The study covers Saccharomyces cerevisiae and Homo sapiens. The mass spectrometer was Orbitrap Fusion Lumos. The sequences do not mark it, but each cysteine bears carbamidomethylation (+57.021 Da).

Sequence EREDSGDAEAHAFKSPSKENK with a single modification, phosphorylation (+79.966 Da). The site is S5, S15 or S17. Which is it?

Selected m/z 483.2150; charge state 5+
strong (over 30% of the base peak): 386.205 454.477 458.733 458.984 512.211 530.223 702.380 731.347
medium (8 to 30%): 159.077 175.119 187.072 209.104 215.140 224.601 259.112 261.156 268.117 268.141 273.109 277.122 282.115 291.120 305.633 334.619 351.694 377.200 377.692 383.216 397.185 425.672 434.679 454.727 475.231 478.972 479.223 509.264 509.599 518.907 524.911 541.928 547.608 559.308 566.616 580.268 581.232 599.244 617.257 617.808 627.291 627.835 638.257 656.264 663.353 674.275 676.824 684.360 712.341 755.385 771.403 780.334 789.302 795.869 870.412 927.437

The site is S15, and the peptide is written EREDSGDAEAHAFKS[Phospho]PSKENK. There is a fit between y6 2+ at 351.694 and y6 at 702.380 and S15, and none between y6 2+ at 351.694 and y6 at 702.380 and S17. The signal assigned to y12 3+ at 475.231, y14 3+ at 541.928 and y15 3+ at 580.268 is compatible with S15 and not with S5.

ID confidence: confident, 99%
Marked peaks: y2 = 261.16 | y6 = 702.38 | y6 2+ = 351.69 | y11 2+ = 676.82 | y12 2+ = 712.34 | y12 3+ = 475.23 | y14 3+ = 541.93 | y15 3+ = 580.27 | b4 = 530.22 | b5 = 617.26 | b6 = 674.28 | b7 = 789.30 | b11 2+ = 599.24 | y7-H3PO4 = 771.40 | y7-H3PO4 2+ = 386.21 | y10-H3PO4 2+ = 559.31 | y11-H3PO4 2+ = 627.84 | y12-H3PO4 2+ = 663.35 | b2-H2O = 268.14 | b3-H2O = 397.19 | b4-H2O = 512.21 | b6-H2O = 656.26 | internal DA-CO = 159.08 | internal DA = 187.07 | internal AH = 209.10